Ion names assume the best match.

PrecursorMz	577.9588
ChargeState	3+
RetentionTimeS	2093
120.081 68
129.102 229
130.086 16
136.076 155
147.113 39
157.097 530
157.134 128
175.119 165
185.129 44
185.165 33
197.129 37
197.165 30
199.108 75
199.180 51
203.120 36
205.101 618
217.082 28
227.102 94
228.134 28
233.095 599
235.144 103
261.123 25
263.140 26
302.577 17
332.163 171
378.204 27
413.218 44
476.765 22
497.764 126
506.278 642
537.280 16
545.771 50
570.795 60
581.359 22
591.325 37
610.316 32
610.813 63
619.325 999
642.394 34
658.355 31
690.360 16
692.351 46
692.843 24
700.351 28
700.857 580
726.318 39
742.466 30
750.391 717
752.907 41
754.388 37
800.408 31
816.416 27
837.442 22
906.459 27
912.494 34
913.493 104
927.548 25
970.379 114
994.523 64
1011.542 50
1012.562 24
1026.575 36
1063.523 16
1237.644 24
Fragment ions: y10++ (619.325); y12++ (750.391); y8++ (506.278); a2 (205.101); b2 (233.095); y11++ (700.857); b3 (332.163); y1 (175.119); imm. Y (136.076); y8-NH3++ (497.764); internal-VY-CO (235.144); internal-PE (227.102); internal-PE-CO (199.108); imm. F (120.081); y8-NH3 (994.523); y10-NH3++ (610.813); y9++ (570.795); y8 (1011.542); y10-H2O++ (610.316); internal-VY (263.140); internal-YP (261.123); y10 (1237.644); y4 (581.359)
Leading candidate: TMVYPEPGFELHRR
Conf.: confident
PTMs: none
Calculated monoisotopic mass: 1730.8563 Da
Backbone bonds with an ion: 7 of 13
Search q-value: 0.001

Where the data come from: Protease: trypsin. Instrument | Q Exactive HF.